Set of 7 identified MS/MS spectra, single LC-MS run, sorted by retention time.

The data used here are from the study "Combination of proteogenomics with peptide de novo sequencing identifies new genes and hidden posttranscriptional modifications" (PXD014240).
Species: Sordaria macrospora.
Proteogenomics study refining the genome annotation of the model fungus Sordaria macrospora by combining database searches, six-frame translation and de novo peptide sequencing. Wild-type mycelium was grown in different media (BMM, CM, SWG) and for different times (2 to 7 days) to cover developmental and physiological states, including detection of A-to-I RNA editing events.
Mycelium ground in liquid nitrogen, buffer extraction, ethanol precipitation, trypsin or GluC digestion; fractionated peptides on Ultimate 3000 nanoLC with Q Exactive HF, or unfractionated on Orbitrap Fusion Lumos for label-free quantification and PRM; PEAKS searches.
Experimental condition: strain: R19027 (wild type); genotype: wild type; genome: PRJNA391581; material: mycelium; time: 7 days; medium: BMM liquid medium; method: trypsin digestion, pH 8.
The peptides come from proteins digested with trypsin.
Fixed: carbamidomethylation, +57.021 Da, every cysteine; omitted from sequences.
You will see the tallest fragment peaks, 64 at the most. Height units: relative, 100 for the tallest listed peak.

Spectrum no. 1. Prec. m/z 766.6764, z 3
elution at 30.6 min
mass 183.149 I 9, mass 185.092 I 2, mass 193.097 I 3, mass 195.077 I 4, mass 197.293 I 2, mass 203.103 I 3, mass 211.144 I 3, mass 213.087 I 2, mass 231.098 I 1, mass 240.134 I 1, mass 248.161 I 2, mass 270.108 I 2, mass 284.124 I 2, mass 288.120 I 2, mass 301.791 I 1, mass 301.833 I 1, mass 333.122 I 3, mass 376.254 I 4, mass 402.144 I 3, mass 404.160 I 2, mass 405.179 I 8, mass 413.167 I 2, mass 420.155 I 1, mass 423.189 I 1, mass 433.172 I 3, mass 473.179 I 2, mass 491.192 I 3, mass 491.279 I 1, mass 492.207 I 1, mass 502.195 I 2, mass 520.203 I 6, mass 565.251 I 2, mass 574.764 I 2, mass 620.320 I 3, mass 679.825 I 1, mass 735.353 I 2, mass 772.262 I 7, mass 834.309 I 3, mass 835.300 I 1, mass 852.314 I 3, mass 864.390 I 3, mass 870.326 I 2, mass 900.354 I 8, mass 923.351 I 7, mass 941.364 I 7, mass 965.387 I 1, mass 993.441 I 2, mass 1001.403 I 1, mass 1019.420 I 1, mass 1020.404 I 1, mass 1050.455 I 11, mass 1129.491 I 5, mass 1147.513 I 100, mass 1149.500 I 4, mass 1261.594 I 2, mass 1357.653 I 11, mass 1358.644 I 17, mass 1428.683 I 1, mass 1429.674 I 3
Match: ETGYSCTAAPIPGEEDEDKTK (0.99)
Precursor mass error: +3.0 ppm
Backbone bonds with an ion: 13 of 20
Peak identities:
mass 183.149 I 9 annotation int. PI-CO, mass 185.092 I 2 annotation ?, mass 193.097 I 3 annotation ?, mass 195.077 I 4 annotation ?, mass 197.293 I 2 annotation ?, mass 203.103 I 3 annotation a2, mass 211.144 I 3 annotation int. PI, mass 213.087 I 2 annotation b2-H2O, mass 231.098 I 1 annotation b2, mass 240.134 I 1 annotation int. AAP, mass 248.161 I 2 annotation y2, mass 270.108 I 2 annotation b3-H2O, mass 284.124 I 2 annotation int. PGE, mass 288.120 I 2 annotation b3, mass 301.791 I 1 annotation ?, mass 301.833 I 1 annotation ?, mass 333.122 I 3 annotation int. CTA, mass 376.254 I 4 annotation y3, mass 402.144 I 3 annotation ?, mass 404.160 I 2 annotation int. CTAA, mass 405.179 I 8 annotation ?, mass 413.167 I 2 annotation int. PGEE, mass 420.155 I 1 annotation int. SCTA, mass 423.189 I 1 annotation ?, mass 433.172 I 3 annotation b4-H2O, mass 473.179 I 2 annotation ?, mass 491.192 I 3 annotation ?, mass 491.279 I 1 annotation y4, mass 492.207 I 1 annotation ?, mass 502.195 I 2 annotation ?, mass 520.203 I 6 annotation b5-H2O, mass 565.251 I 2 annotation y10-H2O 2+, mass 574.764 I 2 annotation ?, mass 620.320 I 3 annotation y5, mass 679.825 I 1 annotation ?, mass 735.353 I 2 annotation y6, mass 772.262 I 7 annotation ?, mass 834.309 I 3 annotation ?, mass 835.300 I 1 annotation ?, mass 852.314 I 3 annotation b8-H2O, mass 864.390 I 3 annotation y7, mass 870.326 I 2 annotation b8, mass 900.354 I 8 annotation ?, mass 923.351 I 7 annotation b9-H2O, mass 941.364 I 7 annotation b9, mass 965.387 I 1 annotation ?, mass 993.441 I 2 annotation y8, mass 1001.403 I 1 annotation ?, mass 1019.420 I 1 annotation ?, mass 1020.404 I 1 annotation b10-H2O, mass 1050.455 I 11 annotation y9, mass 1129.491 I 5 annotation y10-H2O, mass 1147.513 I 100 annotation y10, mass 1149.500 I 4 annotation precursor 2+, mass 1261.594 I 2 annotation ?, mass 1357.653 I 11 annotation y12, mass 1358.644 I 17 annotation ?, mass 1428.683 I 1 annotation y13, mass 1429.674 I 3 annotation ?

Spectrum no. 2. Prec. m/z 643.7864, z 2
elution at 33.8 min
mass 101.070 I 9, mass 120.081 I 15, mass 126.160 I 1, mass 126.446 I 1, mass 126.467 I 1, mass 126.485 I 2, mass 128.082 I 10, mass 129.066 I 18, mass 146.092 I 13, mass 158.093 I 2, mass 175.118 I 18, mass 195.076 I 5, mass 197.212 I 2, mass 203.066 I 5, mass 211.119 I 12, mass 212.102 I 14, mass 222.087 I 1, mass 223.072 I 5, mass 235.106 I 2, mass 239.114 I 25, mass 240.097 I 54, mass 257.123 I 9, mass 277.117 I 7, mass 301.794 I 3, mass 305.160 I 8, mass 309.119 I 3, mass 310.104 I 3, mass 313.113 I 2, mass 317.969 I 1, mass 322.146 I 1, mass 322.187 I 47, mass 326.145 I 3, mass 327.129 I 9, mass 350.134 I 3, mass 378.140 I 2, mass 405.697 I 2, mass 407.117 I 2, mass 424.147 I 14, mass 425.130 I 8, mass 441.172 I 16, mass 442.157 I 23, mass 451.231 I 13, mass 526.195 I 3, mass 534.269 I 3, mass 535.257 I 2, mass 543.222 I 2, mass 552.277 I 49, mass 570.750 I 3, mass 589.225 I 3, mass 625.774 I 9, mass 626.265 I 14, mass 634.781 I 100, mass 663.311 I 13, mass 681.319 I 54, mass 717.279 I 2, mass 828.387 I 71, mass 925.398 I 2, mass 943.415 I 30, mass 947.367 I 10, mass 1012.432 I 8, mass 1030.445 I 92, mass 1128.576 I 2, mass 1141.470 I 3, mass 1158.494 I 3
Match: QQSDFETEFR (0.99)
Precursor mass error: +0.6 ppm
Backbone bonds with an ion: 9 of 9
Peak identities:
mass 101.070 I 9 annotation a1, mass 120.081 I 15 annotation immonium F, mass 126.160 I 1 annotation ?, mass 126.446 I 1 annotation ?, mass 126.467 I 1 annotation ?, mass 126.485 I 2 annotation ?, mass 128.082 I 10 annotation ?, mass 129.066 I 18 annotation ?, mass 146.092 I 13 annotation ?, mass 158.093 I 2 annotation y1-NH3, mass 175.118 I 18 annotation y1, mass 195.076 I 5 annotation ?, mass 197.212 I 2 annotation ?, mass 203.066 I 5 annotation int. SD, mass 211.119 I 12 annotation ?, mass 212.102 I 14 annotation ?, mass 222.087 I 1 annotation ?, mass 223.072 I 5 annotation ?, mass 235.106 I 2 annotation ?, mass 239.114 I 25 annotation b2-H2O, mass 240.097 I 54 annotation b2-NH3, mass 257.123 I 9 annotation b2, mass 277.117 I 7 annotation int. FE, mass 301.794 I 3 annotation ?, mass 305.160 I 8 annotation y2-NH3, mass 309.119 I 3 annotation ?, mass 310.104 I 3 annotation ?, mass 313.113 I 2 annotation ?, mass 317.969 I 1 annotation ?, mass 322.146 I 1 annotation ?, mass 322.187 I 47 annotation y2, mass 326.145 I 3 annotation b3-H2O, mass 327.129 I 9 annotation b3-NH3, mass 350.134 I 3 annotation int. SDF, mass 378.140 I 2 annotation ?, mass 405.697 I 2 annotation ?, mass 407.117 I 2 annotation ?, mass 424.147 I 14 annotation ?, mass 425.130 I 8 annotation ?, mass 441.172 I 16 annotation b4-H2O, mass 442.157 I 23 annotation b4-NH3, mass 451.231 I 13 annotation y3, mass 526.195 I 3 annotation ?, mass 534.269 I 3 annotation y4-H2O, mass 535.257 I 2 annotation ?, mass 543.222 I 2 annotation ?, mass 552.277 I 49 annotation y4, mass 570.750 I 3 annotation y9-H2O 2+, mass 589.225 I 3 annotation b5-NH3, mass 625.774 I 9 annotation ?, mass 626.265 I 14 annotation ?, mass 634.781 I 100 annotation precursor-H2O 2+, mass 663.311 I 13 annotation y5-H2O, mass 681.319 I 54 annotation y5, mass 717.279 I 2 annotation b6-H2O, mass 828.387 I 71 annotation y6, mass 925.398 I 2 annotation y7-H2O, mass 943.415 I 30 annotation y7, mass 947.367 I 10 annotation b8-H2O, mass 1012.432 I 8 annotation y8-H2O, mass 1030.445 I 92 annotation y8, mass 1128.576 I 2 annotation ?, mass 1141.470 I 3 annotation y9-NH3, mass 1158.494 I 3 annotation y9

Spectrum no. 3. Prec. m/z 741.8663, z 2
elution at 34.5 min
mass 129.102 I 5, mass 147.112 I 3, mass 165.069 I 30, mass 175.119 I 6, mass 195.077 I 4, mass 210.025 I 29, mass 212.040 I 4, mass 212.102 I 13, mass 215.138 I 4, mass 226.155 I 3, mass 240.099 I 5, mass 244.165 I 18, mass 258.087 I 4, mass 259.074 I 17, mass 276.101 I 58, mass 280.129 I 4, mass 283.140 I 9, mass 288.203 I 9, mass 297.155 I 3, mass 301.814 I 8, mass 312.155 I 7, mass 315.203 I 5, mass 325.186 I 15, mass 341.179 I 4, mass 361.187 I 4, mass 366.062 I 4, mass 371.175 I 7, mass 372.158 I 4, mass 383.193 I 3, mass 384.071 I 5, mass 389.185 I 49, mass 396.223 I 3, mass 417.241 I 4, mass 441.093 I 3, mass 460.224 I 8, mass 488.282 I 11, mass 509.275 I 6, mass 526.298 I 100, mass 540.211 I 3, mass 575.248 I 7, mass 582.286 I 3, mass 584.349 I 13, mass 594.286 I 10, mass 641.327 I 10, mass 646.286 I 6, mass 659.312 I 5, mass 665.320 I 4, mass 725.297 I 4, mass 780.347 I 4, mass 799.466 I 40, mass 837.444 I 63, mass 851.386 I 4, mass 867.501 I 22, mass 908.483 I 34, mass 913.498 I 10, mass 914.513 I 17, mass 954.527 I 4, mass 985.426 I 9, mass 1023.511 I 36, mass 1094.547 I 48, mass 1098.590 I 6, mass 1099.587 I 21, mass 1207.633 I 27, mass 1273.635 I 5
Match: M(+15.99)QLADAPVDPNAPK (0.99)
Precursor mass error: -0.3 ppm
Backbone bonds with an ion: 10 of 13
Peak identities:
mass 129.102 I 5 annotation y1-H2O, mass 147.112 I 3 annotation y1, mass 165.069 I 30 annotation ?, mass 175.119 I 6 annotation ?, mass 195.077 I 4 annotation ?, mass 210.025 I 29 annotation ?, mass 212.040 I 4 annotation ?, mass 212.102 I 13 annotation b2-CH4SO, mass 215.138 I 4 annotation ?, mass 226.155 I 3 annotation y2-H2O, mass 240.099 I 5 annotation ?, mass 244.165 I 18 annotation y2, mass 258.087 I 4 annotation ?, mass 259.074 I 17 annotation b2-NH3, mass 276.101 I 58 annotation b2, mass 280.129 I 4 annotation ?, mass 283.140 I 9 annotation int. PNA, mass 288.203 I 9 annotation ?, mass 297.155 I 3 annotation ?, mass 301.814 I 8 annotation ?, mass 312.155 I 7 annotation int. PVD, mass 315.203 I 5 annotation y3, mass 325.186 I 15 annotation b3-CH4SO, mass 341.179 I 4 annotation ?, mass 361.187 I 4 annotation a3, mass 366.062 I 4 annotation ?, mass 371.175 I 7 annotation b3-H2O, mass 372.158 I 4 annotation b3-NH3, mass 383.193 I 3 annotation int. DAPV, mass 384.071 I 5 annotation ?, mass 389.185 I 49 annotation b3, mass 396.223 I 3 annotation b4-CH4SO, mass 417.241 I 4 annotation ?, mass 441.093 I 3 annotation ?, mass 460.224 I 8 annotation b4, mass 488.282 I 11 annotation ?, mass 509.275 I 6 annotation y5-NH3, mass 526.298 I 100 annotation y5, mass 540.211 I 3 annotation ?, mass 575.248 I 7 annotation b5, mass 582.286 I 3 annotation b6-CH4SO, mass 584.349 I 13 annotation ?, mass 594.286 I 10 annotation int. PVDPNA, mass 641.327 I 10 annotation y6, mass 646.286 I 6 annotation b6, mass 659.312 I 5 annotation ?, mass 665.320 I 4 annotation ?, mass 725.297 I 4 annotation ?, mass 780.347 I 4 annotation ?, mass 799.466 I 40 annotation ?, mass 837.444 I 63 annotation y8, mass 851.386 I 4 annotation ?, mass 867.501 I 22 annotation ?, mass 908.483 I 34 annotation y9, mass 913.498 I 10 annotation ?, mass 914.513 I 17 annotation ?, mass 954.527 I 4 annotation ?, mass 985.426 I 9 annotation ?, mass 1023.511 I 36 annotation y10, mass 1094.547 I 48 annotation y11, mass 1098.590 I 6 annotation ?, mass 1099.587 I 21 annotation ?, mass 1207.633 I 27 annotation y12, mass 1273.635 I 5 annotation ?

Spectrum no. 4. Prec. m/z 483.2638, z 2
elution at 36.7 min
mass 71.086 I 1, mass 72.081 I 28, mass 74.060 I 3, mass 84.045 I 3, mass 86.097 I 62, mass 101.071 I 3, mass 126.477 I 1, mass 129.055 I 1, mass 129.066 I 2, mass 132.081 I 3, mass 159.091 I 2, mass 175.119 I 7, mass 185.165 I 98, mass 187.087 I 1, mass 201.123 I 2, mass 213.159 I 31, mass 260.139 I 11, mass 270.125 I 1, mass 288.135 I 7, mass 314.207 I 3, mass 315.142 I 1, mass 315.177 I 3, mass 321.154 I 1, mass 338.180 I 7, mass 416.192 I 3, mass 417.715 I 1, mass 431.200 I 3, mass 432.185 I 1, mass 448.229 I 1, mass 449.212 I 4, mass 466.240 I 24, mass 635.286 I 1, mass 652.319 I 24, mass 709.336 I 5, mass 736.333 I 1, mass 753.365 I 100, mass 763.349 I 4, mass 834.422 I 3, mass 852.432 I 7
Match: LVTWQYR (0.99)
Precursor mass error: -0.0 ppm
Backbone bonds with an ion: 6 of 6
Peak identities:
mass 71.086 I 1 annotation ?, mass 72.081 I 28 annotation immonium V, mass 74.060 I 3 annotation immonium T, mass 84.045 I 3 annotation immonium Q-NH3, mass 86.097 I 62 annotation immonium L/I, mass 101.071 I 3 annotation immonium Q, mass 126.477 I 1 annotation ?, mass 129.055 I 1 annotation ?, mass 129.066 I 2 annotation ?, mass 132.081 I 3 annotation ?, mass 159.091 I 2 annotation immonium W, mass 175.119 I 7 annotation y1, mass 185.165 I 98 annotation a2, mass 187.087 I 1 annotation ?, mass 201.123 I 2 annotation int. VT, mass 213.159 I 31 annotation b2, mass 260.139 I 11 annotation int. TW-CO, mass 270.125 I 1 annotation int. TW-H2O, mass 288.135 I 7 annotation int. TW, mass 314.207 I 3 annotation b3, mass 315.142 I 1 annotation int. WQ, mass 315.177 I 3 annotation ?, mass 321.154 I 1 annotation y2-NH3, mass 338.180 I 7 annotation y2, mass 416.192 I 3 annotation int. TWQ, mass 417.715 I 1 annotation y6-H2O 2+, mass 431.200 I 3 annotation ?, mass 432.185 I 1 annotation ?, mass 448.229 I 1 annotation y3-H2O, mass 449.212 I 4 annotation y3-NH3, mass 466.240 I 24 annotation y3, mass 635.286 I 1 annotation y4-NH3, mass 652.319 I 24 annotation y4, mass 709.336 I 5 annotation ?, mass 736.333 I 1 annotation y5-NH3, mass 753.365 I 100 annotation y5, mass 763.349 I 4 annotation ?, mass 834.422 I 3 annotation y6-H2O, mass 852.432 I 7 annotation y6

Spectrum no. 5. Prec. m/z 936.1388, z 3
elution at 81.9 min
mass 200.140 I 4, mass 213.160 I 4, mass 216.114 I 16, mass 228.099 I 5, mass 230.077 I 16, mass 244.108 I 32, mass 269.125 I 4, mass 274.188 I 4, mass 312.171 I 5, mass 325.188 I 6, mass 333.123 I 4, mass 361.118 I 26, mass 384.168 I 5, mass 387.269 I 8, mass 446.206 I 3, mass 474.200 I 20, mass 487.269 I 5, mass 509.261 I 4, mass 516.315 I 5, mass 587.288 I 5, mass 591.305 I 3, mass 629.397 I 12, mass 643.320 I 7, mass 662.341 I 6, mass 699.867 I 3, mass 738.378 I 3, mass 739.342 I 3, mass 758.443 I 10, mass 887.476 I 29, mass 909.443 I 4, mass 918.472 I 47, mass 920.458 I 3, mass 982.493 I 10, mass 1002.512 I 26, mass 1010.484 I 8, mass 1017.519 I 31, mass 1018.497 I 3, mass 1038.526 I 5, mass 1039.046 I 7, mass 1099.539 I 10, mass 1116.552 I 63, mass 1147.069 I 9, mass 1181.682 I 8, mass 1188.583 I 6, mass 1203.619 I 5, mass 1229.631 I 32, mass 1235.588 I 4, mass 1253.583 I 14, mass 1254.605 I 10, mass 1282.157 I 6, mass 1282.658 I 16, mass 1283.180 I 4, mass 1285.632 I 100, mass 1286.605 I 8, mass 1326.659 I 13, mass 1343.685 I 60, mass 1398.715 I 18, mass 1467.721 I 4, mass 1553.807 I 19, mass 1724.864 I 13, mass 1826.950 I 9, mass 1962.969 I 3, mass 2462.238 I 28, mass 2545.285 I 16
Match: GWTGLTDIHTGNPLNLNDEELELVR (0.99)
Precursor mass error: +0.4 ppm
Backbone bonds with an ion: 16 of 24
Peak identities:
mass 200.140 I 4 annotation ?, mass 213.160 I 4 annotation int. LV, mass 216.114 I 16 annotation a2, mass 228.099 I 5 annotation ?, mass 230.077 I 16 annotation int. ND, mass 244.108 I 32 annotation b2, mass 269.125 I 4 annotation int. GNP, mass 274.188 I 4 annotation y2, mass 312.171 I 5 annotation ?, mass 325.188 I 6 annotation int. NPL, mass 333.123 I 4 annotation ?, mass 361.118 I 26 annotation ?, mass 384.168 I 5 annotation b4-H2O, mass 387.269 I 8 annotation y3, mass 446.206 I 3 annotation ?, mass 474.200 I 20 annotation ?, mass 487.269 I 5 annotation ?, mass 509.261 I 4 annotation ?, mass 516.315 I 5 annotation y4, mass 587.288 I 5 annotation ?, mass 591.305 I 3 annotation ?, mass 629.397 I 12 annotation y5, mass 643.320 I 7 annotation ?, mass 662.341 I 6 annotation ?, mass 699.867 I 3 annotation ?, mass 738.378 I 3 annotation ?, mass 739.342 I 3 annotation ?, mass 758.443 I 10 annotation y6, mass 887.476 I 29 annotation y7, mass 909.443 I 4 annotation ?, mass 918.472 I 47 annotation ?, mass 920.458 I 3 annotation ?, mass 982.493 I 10 annotation ?, mass 1002.512 I 26 annotation y8, mass 1010.484 I 8 annotation ?, mass 1017.519 I 31 annotation ?, mass 1018.497 I 3 annotation ?, mass 1038.526 I 5 annotation y18 2+, mass 1039.046 I 7 annotation ?, mass 1099.539 I 10 annotation y9-NH3, mass 1116.552 I 63 annotation y9, mass 1147.069 I 9 annotation ?, mass 1181.682 I 8 annotation ?, mass 1188.583 I 6 annotation ?, mass 1203.619 I 5 annotation ?, mass 1229.631 I 32 annotation y10, mass 1235.588 I 4 annotation b12-H2O, mass 1253.583 I 14 annotation b12, mass 1254.605 I 10 annotation ?, mass 1282.157 I 6 annotation y23 2+, mass 1282.658 I 16 annotation y23 2+ 13C, mass 1283.180 I 4 annotation ?, mass 1285.632 I 100 annotation ?, mass 1286.605 I 8 annotation ?, mass 1326.659 I 13 annotation y11-NH3, mass 1343.685 I 60 annotation y11, mass 1398.715 I 18 annotation ?, mass 1467.721 I 4 annotation ?, mass 1553.807 I 19 annotation y13, mass 1724.864 I 13 annotation y15, mass 1826.950 I 9 annotation ?, mass 1962.969 I 3 annotation y17, mass 2462.238 I 28 annotation y22, mass 2545.285 I 16 annotation y23-H2O

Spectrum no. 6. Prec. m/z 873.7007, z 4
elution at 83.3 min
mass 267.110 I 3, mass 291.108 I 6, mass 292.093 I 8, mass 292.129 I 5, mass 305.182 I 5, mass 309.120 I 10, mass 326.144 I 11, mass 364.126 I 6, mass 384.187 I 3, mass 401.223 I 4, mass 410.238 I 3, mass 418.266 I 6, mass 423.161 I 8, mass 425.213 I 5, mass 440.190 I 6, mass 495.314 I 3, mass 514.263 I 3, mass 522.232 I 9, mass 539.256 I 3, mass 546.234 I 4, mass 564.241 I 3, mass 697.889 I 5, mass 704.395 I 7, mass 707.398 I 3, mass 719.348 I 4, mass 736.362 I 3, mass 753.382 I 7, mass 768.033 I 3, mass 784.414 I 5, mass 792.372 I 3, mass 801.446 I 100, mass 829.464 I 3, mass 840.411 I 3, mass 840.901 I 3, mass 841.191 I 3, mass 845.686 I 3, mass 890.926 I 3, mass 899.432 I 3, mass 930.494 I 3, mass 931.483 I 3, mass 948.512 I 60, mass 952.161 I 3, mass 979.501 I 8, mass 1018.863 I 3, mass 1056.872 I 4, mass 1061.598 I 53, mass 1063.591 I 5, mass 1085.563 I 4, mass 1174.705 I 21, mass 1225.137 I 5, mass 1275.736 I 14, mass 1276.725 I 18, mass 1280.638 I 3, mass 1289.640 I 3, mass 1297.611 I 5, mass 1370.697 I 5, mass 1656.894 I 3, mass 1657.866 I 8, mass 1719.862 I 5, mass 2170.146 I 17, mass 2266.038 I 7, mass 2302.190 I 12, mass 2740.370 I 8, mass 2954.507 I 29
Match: NPNNVTLYQFMGKDNVPFHTIIFPGTQLGTK (0.90)
Precursor mass error: +0.8 ppm
Backbone bonds with an ion: 14 of 30
Peak identities:
mass 267.110 I 3 annotation ?, mass 291.108 I 6 annotation ?, mass 292.093 I 8 annotation ?, mass 292.129 I 5 annotation int. YQ, mass 305.182 I 5 annotation y3, mass 309.120 I 10 annotation b3-NH3, mass 326.144 I 11 annotation b3, mass 364.126 I 6 annotation ?, mass 384.187 I 3 annotation int. PGTQ, mass 401.223 I 4 annotation y8 2+, mass 410.238 I 3 annotation ?, mass 418.266 I 6 annotation y4, mass 423.161 I 8 annotation b4-NH3, mass 425.213 I 5 annotation int. PNNV, mass 440.190 I 6 annotation b4, mass 495.314 I 3 annotation ?, mass 514.263 I 3 annotation ?, mass 522.232 I 9 annotation b5-NH3, mass 539.256 I 3 annotation b5, mass 546.234 I 4 annotation ?, mass 564.241 I 3 annotation ?, mass 697.889 I 5 annotation y13-H2O 2+, mass 704.395 I 7 annotation y7, mass 707.398 I 3 annotation ?, mass 719.348 I 4 annotation ?, mass 736.362 I 3 annotation b7-NH3, mass 753.382 I 7 annotation b7, mass 768.033 I 3 annotation ?, mass 784.414 I 5 annotation y8-NH3, mass 792.372 I 3 annotation ?, mass 801.446 I 100 annotation y8, mass 829.464 I 3 annotation ?, mass 840.411 I 3 annotation ?, mass 840.901 I 3 annotation ?, mass 841.191 I 3 annotation ?, mass 845.686 I 3 annotation ?, mass 890.926 I 3 annotation ?, mass 899.432 I 3 annotation b8-NH3, mass 930.494 I 3 annotation y9-H2O, mass 931.483 I 3 annotation y9-NH3, mass 948.512 I 60 annotation y9, mass 952.161 I 3 annotation ?, mass 979.501 I 8 annotation ?, mass 1018.863 I 3 annotation ?, mass 1056.872 I 4 annotation ?, mass 1061.598 I 53 annotation y10, mass 1063.591 I 5 annotation ?, mass 1085.563 I 4 annotation ?, mass 1174.705 I 21 annotation y11, mass 1225.137 I 5 annotation ?, mass 1275.736 I 14 annotation y12, mass 1276.725 I 18 annotation ?, mass 1280.638 I 3 annotation ?, mass 1289.640 I 3 annotation ?, mass 1297.611 I 5 annotation ?, mass 1370.697 I 5 annotation ?, mass 1656.894 I 3 annotation y15, mass 1657.866 I 8 annotation ?, mass 1719.862 I 5 annotation ?, mass 2170.146 I 17 annotation y20, mass 2266.038 I 7 annotation ?, mass 2302.190 I 12 annotation ?, mass 2740.370 I 8 annotation ?, mass 2954.507 I 29 annotation ?

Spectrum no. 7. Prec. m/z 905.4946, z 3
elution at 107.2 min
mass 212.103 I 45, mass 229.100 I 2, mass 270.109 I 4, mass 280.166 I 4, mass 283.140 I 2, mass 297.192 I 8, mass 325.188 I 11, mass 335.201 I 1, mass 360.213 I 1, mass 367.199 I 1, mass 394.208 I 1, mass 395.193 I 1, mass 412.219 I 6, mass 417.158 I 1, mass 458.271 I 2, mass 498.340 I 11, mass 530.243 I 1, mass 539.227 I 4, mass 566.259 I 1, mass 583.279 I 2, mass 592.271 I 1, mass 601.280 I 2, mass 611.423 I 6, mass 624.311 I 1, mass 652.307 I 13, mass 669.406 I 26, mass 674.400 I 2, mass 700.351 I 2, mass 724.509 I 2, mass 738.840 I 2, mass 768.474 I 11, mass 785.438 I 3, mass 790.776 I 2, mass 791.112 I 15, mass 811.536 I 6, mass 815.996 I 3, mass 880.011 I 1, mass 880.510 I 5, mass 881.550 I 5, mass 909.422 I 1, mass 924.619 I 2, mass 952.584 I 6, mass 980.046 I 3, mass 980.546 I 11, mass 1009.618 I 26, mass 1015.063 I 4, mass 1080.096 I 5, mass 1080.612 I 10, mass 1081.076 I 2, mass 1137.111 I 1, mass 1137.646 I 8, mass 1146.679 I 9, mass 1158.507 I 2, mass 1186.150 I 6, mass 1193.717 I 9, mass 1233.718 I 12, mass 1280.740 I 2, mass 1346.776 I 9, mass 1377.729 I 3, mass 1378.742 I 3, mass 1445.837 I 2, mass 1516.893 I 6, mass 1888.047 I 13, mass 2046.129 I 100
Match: CIAPNISAEEIAVLSHGAIVPQVAVR (0.99)
Precursor mass error: +1.3 ppm
Backbone bonds with an ion: 17 of 25
Peak identities:
mass 212.103 I 45 annotation int. PN, mass 229.100 I 2 annotation ?, mass 270.109 I 4 annotation ?, mass 280.166 I 4 annotation ?, mass 283.140 I 2 annotation int. APN, mass 297.192 I 8 annotation ?, mass 325.188 I 11 annotation int. PNI, mass 335.201 I 1 annotation y6 2+, mass 360.213 I 1 annotation ?, mass 367.199 I 1 annotation ?, mass 394.208 I 1 annotation ?, mass 395.193 I 1 annotation ?, mass 412.219 I 6 annotation int. PNIS, mass 417.158 I 1 annotation int. SAEE, mass 458.271 I 2 annotation ?, mass 498.340 I 11 annotation ?, mass 530.243 I 1 annotation ?, mass 539.227 I 4 annotation b5-NH3, mass 566.259 I 1 annotation ?, mass 583.279 I 2 annotation ?, mass 592.271 I 1 annotation ?, mass 601.280 I 2 annotation ?, mass 611.423 I 6 annotation ?, mass 624.311 I 1 annotation ?, mass 652.307 I 13 annotation b6-NH3, mass 669.406 I 26 annotation y6, mass 674.400 I 2 annotation ?, mass 700.351 I 2 annotation ?, mass 724.509 I 2 annotation ?, mass 738.840 I 2 annotation ?, mass 768.474 I 11 annotation y7, mass 785.438 I 3 annotation ?, mass 790.776 I 2 annotation y23 3+, mass 791.112 I 15 annotation ?, mass 811.536 I 6 annotation ?, mass 815.996 I 3 annotation ?, mass 880.011 I 1 annotation y17 2+, mass 880.510 I 5 annotation ?, mass 881.550 I 5 annotation y8, mass 909.422 I 1 annotation ?, mass 924.619 I 2 annotation ?, mass 952.584 I 6 annotation y9, mass 980.046 I 3 annotation y19 2+, mass 980.546 I 11 annotation ?, mass 1009.618 I 26 annotation y10, mass 1015.063 I 4 annotation y20-NH3 2+, mass 1080.096 I 5 annotation y21 2+, mass 1080.612 I 10 annotation ?, mass 1081.076 I 2 annotation ?, mass 1137.111 I 1 annotation y22 2+, mass 1137.646 I 8 annotation ?, mass 1146.679 I 9 annotation y11, mass 1158.507 I 2 annotation ?, mass 1186.150 I 6 annotation ?, mass 1193.717 I 9 annotation ?, mass 1233.718 I 12 annotation y12, mass 1280.740 I 2 annotation ?, mass 1346.776 I 9 annotation y13, mass 1377.729 I 3 annotation ?, mass 1378.742 I 3 annotation ?, mass 1445.837 I 2 annotation y14, mass 1516.893 I 6 annotation y15, mass 1888.047 I 13 annotation y18, mass 2046.129 I 100 annotation y20